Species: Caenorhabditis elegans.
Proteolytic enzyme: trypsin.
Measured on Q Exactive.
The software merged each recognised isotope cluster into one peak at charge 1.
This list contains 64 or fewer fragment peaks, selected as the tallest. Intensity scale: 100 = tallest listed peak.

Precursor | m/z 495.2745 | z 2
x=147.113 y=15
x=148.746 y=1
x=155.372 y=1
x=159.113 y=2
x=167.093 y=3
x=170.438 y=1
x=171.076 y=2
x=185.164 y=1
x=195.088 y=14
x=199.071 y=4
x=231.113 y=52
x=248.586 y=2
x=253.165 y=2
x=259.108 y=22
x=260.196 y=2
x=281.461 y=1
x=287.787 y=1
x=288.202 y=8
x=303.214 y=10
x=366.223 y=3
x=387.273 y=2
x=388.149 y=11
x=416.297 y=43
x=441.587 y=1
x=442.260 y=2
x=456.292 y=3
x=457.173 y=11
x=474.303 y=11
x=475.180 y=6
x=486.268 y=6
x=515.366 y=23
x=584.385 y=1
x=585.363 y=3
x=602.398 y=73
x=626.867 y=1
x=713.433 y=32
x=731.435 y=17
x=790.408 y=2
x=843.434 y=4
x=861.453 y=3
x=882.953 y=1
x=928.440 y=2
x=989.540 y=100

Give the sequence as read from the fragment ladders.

At charge 2+, a precursor m/z of 495.2745 gives a neutral mass of 988.534 Da.

y fragments, read from the C-terminus, starting with one water and one proton (19.018):
y1 147.113: +128.095 = K
y2 303.214: +156.101 = R
y3 416.297: +113.083 = L/I
y4 515.366: +99.069 = V
y5 602.398: +87.032 = S
y6 731.435: +129.037 = E
The last y ion falls 258.11 short of MH+, which corresponds to a stretch that the mass alone does not identify

b series | from N-terminus | start H+ (1.007):
b2 259.108: +258.101 = a gap consistent with E + E
b3 388.149: +129.041 = E
b4 475.180: +87.031 = S
b(n) 843.434: +368.254 = a stretch that the mass alone does not identify
Last b ion to MH+ minus water: 128.10 = K

Together the steps give <258.101>ESVLRK, with each open stretch written as its mass. L is written for L/I.

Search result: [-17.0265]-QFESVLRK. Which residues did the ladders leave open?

[-17.0265]-QF weighs 258.100, for the gap of 258.101.
Its calculated mass is 988.534 Da, and the precursor gives 988.534.

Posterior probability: 99%
Fragment matches: [(147.11, "y1"), (231.11, "a2"), (259.11, "b2"), (303.21, "y2"), (366.22, "y6^2"), (388.15, "b3"), (416.30, "y3"), (456.29, "int. SVLR"), (457.17, "b4-H2O"), (475.18, "b4"), (486.27, "precursor-H2O^2"), (515.37, "y4"), (584.39, "y5-H2O"), (602.40, "y5"), (713.43, "y6-H2O"), (731.44, "y6"), (843.43, "b7"), (989.54, "precursor")]